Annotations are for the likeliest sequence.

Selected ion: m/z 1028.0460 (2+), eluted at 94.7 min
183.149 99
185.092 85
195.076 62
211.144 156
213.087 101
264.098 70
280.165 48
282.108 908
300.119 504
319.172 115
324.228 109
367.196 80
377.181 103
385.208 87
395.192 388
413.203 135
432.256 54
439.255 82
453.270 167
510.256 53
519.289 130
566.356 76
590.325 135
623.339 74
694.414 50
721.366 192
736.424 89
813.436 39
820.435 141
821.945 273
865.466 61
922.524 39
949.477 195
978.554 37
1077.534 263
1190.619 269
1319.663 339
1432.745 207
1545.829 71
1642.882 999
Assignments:
319.172 → y3 +SGR
432.256 → y4 +I
519.289 → y5 +S
590.325 → y6 +A
721.366 → y7 +M
820.435 → y8 +V
949.477 → y9 +E
1077.534 → y10 +Q
1190.619 → y11 +L
1319.663 → y12 +E
1432.745 → y13 +L
1545.829 → y14 +L
1642.882 → y15 +P
821.945 → y15²⁺
213.087 → b2 +DP
300.119 → b3 +S
413.203 → b4 +L
510.256 → b5 +P
623.339 → b6 +L
736.424 → b7 +L
865.466 → b8 +E
978.554 → b9 +L
813.436 → y15-NH3²⁺
195.076 → b2-H2O
282.108 → b3-H2O
395.192 → b4-H2O
185.092 → a2
385.208 → a4
183.149 → int LP-CO
211.144 → int LP
324.228 → int LPL
453.270 → int PLLE
566.356 → int PLLEL
694.414 → int PLLELQ
Interpretation: DPSLPLLELQEVMASISGR
Assignment confidence: 99%
Modified residues: none | Calculated monoisotopic mass: 2054.0718 Da | Error: +2.8 ppm | Intensity explained: 94% | Backbone bonds with an ion: 15 of 18 | Taxon: Psylliodes chrysocephalus | Observed mass: 2054.077 Da

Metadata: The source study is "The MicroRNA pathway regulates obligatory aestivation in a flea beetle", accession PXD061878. The sample was taken from Psylliodes chrysocephalus. Protein digestion was performed with trypsin. Mass spectrometer: Q Exactive. Fragmentation method: HCD.